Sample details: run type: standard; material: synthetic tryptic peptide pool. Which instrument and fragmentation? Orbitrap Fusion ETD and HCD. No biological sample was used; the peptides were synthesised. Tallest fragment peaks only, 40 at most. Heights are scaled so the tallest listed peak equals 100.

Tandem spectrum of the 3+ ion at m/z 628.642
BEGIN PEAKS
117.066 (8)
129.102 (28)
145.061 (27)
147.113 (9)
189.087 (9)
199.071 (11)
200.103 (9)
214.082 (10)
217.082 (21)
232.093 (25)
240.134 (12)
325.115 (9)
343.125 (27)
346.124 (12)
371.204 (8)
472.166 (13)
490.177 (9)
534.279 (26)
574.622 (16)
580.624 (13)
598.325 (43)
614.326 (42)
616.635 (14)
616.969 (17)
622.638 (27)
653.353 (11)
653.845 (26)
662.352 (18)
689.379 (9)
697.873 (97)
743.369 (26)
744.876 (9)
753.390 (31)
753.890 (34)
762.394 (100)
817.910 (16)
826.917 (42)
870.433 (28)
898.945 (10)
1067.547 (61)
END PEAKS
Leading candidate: SGSEEAQKPNLEGSVSHK (near certain, 99%)
Backbone bonds with an ion: 12 of 17
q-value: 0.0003
Observed mass: 1882.904 Da
Specificity: one end was not made by the enzyme
Order not shown by the fragments: P9-L11, G13-V15, S16-H17
Ions assigned: 117.066: a(2) | 129.102: y(1)-H2O | 145.061: b(2) | 147.113: y(1) | 189.087: int SE-CO | 199.071: int SE-H2O | 200.103: int AQ | 214.082: b(3)-H2O | 217.082: int SE | 232.093: b(3) | 343.125: b(4)-H2O | 346.124: int SEE | 371.204: y(3) | 472.166: b(5)-H2O | 490.177: b(5) | 534.279: y(10)^2 | 580.624: y(16)^3 | 598.325: y(11)^2 | 614.326: y(6) | 622.638: parent-H2O^3 | 653.353: y(12)-H2O^2 | 653.845: y(12)-NH3^2 | 662.352: y(12)^2 | 697.873: y(13)^2 | 743.369: y(7) | 753.390: y(14)-H2O^2 | 753.890: y(14)-H2O^2+i | 762.394: y(14)^2 | 817.910: y(15)-H2O^2 | 826.917: y(15)^2 | 870.433: y(16)^2 | 898.945: y(17)^2 | 1067.547: y(10)